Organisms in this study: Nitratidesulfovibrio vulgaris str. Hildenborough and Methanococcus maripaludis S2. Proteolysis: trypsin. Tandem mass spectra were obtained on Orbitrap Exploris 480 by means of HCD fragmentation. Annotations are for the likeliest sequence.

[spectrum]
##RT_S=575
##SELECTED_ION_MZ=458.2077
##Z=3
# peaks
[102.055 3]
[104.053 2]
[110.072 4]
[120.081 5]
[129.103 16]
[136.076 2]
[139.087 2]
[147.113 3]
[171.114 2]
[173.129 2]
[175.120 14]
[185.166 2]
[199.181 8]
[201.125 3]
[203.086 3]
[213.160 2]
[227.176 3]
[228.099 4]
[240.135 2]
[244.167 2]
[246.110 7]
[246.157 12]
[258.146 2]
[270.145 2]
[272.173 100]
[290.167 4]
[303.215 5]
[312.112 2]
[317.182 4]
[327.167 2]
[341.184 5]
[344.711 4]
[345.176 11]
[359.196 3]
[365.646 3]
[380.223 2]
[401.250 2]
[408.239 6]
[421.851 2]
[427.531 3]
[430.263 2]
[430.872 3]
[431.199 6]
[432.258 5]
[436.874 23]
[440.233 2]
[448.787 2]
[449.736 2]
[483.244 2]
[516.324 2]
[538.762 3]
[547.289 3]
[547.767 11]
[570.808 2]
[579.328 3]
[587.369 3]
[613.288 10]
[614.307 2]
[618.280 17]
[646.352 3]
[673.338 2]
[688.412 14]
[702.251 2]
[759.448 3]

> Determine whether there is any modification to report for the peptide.
Yes, the following: oxidation on M1.

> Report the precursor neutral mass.
1371.601 Da = 3 × (m/z − 1.00728).

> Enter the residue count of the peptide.
It contains 10 residues.

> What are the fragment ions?
436.874 → p-CH4SO 3+
175.120 → y1
547.767 → y8 2+
613.288 → y9 2+
303.215 → y2
432.258 → y3
120.081 → immonium F
290.167 → y4 2+
579.328 → y4
102.055 → immonium E
538.762 → y8-H2O 2+
483.244 → y7 2+
104.053 → immonium M

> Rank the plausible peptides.
M[+15.9949]MERDDFEKR
P(correct): 95%
Lower-ranked matches: none close

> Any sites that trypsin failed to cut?
Count: 2. Location: after R4 and K9.

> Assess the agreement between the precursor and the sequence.
The theoretical value, m/z 458.2043, yields a relative error of +7.4 ppm.